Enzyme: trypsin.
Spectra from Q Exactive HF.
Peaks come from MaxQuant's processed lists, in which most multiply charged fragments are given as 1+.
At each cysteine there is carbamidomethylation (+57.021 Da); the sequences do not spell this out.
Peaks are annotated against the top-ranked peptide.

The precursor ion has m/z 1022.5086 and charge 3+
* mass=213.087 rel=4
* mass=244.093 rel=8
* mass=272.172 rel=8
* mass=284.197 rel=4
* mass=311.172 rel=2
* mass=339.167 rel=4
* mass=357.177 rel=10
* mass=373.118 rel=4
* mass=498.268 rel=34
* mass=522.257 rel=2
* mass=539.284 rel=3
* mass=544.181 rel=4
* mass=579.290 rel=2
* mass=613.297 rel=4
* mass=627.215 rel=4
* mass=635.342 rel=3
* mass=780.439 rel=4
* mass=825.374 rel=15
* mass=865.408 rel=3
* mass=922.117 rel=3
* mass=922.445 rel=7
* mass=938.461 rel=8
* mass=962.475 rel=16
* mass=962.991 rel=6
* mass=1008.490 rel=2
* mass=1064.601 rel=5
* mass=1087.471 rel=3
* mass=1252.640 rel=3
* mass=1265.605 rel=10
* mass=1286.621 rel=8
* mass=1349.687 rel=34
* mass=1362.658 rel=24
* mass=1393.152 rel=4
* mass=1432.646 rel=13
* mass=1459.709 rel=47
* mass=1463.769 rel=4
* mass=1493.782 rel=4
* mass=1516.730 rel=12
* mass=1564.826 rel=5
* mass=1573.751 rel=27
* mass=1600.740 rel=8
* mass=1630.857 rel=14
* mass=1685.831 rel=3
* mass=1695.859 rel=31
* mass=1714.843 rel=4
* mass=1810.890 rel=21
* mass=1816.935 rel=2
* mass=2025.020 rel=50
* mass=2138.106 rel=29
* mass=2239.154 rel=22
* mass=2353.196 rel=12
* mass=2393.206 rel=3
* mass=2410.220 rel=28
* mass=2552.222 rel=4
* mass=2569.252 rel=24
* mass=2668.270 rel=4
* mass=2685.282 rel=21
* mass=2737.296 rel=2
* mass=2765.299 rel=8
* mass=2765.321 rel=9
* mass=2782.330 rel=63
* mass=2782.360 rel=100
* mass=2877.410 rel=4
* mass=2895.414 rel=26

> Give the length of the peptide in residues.
Residue count: 30.

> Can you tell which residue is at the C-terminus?
Residue: arginine (R).

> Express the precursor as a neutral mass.
Neutral mass = 3 × (m/z − 1.00728) = 3064.504 Da.

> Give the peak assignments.
2782.330 is y27, 2025.020 is y20, 1695.859 is y17, 2138.106 is y21, 2410.220 is y24, 2895.414 is y28, 2239.154 is y22, 2685.282 is y26, 1810.890 is y18, 2353.196 is y23, 2765.299 is y27-NH3, 1564.826 is y16, 1064.601 is y10, 373.118 is internal PDC, 2877.410 is y28-H2O, 780.439 is y8, 1493.782 is y15, 213.087 is internal PD, 2552.222 is y25-H2O, 2668.270 is y26-NH3, 544.181 is internal PDCGN, 284.197 is b3, 2393.206 is y24-NH3

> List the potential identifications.
AVLPDCGNTLTIDMAAGTAEQRPGPPGTVR
Probability correct: 99%

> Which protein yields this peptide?
SGNH hydrolase-type esterase domain-containing protein (SRIMR7_39445, A0ABY3ZDP0), residues 103 to 132.

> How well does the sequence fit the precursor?
The calculated m/z equals 1022.5096; accordingly, the error equals -1.0 ppm.